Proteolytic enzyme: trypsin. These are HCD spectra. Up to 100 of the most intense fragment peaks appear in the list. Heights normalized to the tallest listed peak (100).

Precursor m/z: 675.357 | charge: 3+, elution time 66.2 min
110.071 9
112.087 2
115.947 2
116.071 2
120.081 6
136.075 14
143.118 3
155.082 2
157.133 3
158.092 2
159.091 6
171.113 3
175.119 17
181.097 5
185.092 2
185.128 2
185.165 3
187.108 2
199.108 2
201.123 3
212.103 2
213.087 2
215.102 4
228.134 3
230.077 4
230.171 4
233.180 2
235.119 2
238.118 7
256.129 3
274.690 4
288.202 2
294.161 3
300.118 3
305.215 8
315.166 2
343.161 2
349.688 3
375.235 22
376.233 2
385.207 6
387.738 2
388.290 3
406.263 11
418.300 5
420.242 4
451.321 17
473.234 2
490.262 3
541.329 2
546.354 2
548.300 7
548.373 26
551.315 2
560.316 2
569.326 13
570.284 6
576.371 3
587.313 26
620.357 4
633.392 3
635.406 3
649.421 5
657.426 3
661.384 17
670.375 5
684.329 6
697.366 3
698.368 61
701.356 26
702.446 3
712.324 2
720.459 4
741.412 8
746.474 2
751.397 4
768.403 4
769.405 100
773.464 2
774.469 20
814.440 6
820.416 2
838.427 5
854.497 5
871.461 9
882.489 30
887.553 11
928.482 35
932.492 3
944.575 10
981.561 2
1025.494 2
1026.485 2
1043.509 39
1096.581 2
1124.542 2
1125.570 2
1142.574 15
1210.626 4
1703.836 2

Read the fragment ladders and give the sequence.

The precursor m/z of 675.357 at charge 3+ translates to a neutral mass of 2023.049 Da.

The y ions, taken from the C-terminus, build up from water plus a proton (19.018):
y1 175.119: +156.101 = R
y2 288.202: +113.083 = L/I
y3 375.235: +87.033 = S
y4 490.262: +115.027 = D
y5 587.313: +97.051 = P
y6 701.356: +114.043 = N
y7 814.440: +113.084 = L/I
y8 871.461: +57.021 = G
y9 928.482: +57.021 = G
y10 1043.509: +115.027 = D
y11 1142.574: +99.065 = V
Step from the final y ion to the whole peptide (MH+): 881.48 = unidentified residues

With a proton (1.007) as the starting point, the b ladder from the N-terminus reads:
b1 406.263: +405.256 = T with the terminal +304.21
b2 569.326: +163.063 = Y
b3 698.368: +129.042 = E
b4 769.405: +71.037 = A
b5 882.489: +113.084 = L/I
b6 981.561: +99.072 = V
b7 1096.581: +115.020 = D
b ion 1210.626: +114.045 = tentatively N, or G + G

Answer: the peptide is (+304.21)-TYEAIVDGGINPDSLR, with calculated mass 2023.055 Da. The steps do not tell L from I, so the letters chosen there are not shown by the ladders.

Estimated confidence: 99%
Peak identities: 175.119: y1; 288.202: y2; 375.235: y3; 490.262: y4; 587.313: y5; 294.161: y5^2; 701.356: y6; 814.440: y7; 871.461: y8; 928.482: y9; 1043.509: y10; 1142.574: y11; 406.263: b1; 569.326: b2; 698.368: b3; 769.405: b4; 882.489: b5; 981.561: b6; 1096.581: b7; 1210.626: b9; 158.092: y1-NH3; 473.234: y4-NH3; 570.284: y5-NH3; 684.329: y6-NH3; 1025.494: y10-H2O; 1026.485: y10-NH3; 551.315: b2-H2O; 751.397: b4-H2O; 541.329: a2; 670.375: a3; 741.412: a4; 854.497: a5; 143.118: int. GI-CO; 157.133: int. AI-CO; 171.113: int. GI; 185.092: int. PD-CO; 185.128: int. AI; 187.108: int. VD-CO; 201.123: int. SL; 212.103: int. NP; 213.087: int. PD; 215.102: int. VD; 228.134: int. IN; 230.077: int. DGG; 300.118: int. PDS; 343.161: int. DGGI; 385.207: int. IVDG; 112.087: imm. R-NH3; 136.075: imm. Y; 305.215: tag ion